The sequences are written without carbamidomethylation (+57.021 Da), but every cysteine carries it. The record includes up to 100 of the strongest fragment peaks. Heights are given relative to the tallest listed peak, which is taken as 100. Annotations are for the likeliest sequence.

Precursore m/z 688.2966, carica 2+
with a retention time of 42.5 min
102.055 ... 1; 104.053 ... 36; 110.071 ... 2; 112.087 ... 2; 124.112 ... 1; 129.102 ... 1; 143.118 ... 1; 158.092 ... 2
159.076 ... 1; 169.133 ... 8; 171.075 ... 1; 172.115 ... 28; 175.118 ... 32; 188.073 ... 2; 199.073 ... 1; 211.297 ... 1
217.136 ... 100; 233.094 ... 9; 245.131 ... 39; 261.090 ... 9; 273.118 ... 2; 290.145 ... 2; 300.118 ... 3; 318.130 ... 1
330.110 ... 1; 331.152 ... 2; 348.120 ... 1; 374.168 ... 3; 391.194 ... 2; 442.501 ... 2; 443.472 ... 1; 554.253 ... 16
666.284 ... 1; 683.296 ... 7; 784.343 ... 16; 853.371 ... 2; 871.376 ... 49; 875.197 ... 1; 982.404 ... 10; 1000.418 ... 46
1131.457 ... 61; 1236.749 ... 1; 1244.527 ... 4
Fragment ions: y1+ at 175.118, y2+ at 290.145, y3+ at 391.194, y4+ at 554.253, y5+ at 683.296, y6+ at 784.343, y7+ at 871.376, y8+ at 1000.418, y9+ at 1131.457, b2+ at 245.131, y1-NH3+ at 158.092, y2-NH3+ at 273.118, y3-NH3+ at 374.168, y7-H2O+ at 853.371, y8-H2O+ at 982.404, a2+ at 217.136, ME-CO internal at 233.094, ME internal at 261.090, EST-H2O internal at 300.118, EST internal at 318.130, MES-H2O internal at 330.110, MES internal at 348.120, imm E at 102.055, imm M at 104.053, imm R-NH3 at 112.087
Peptide call: MLMESTEYTDR 99%
Modified residues: none | Error: -0.7 ppm | Explained intensity: 88% | From protein: 8-amino-7-ketopelargonate synthase (HMPREF9195_00876, A0AA87NRD8) | Measured neutral mass: 1374.579 Da

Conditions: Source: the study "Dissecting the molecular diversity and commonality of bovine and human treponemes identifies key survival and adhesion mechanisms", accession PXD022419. Experimental condition: material: cell pellet. The digest was prepared with trypsin. The data come from Q Exactive.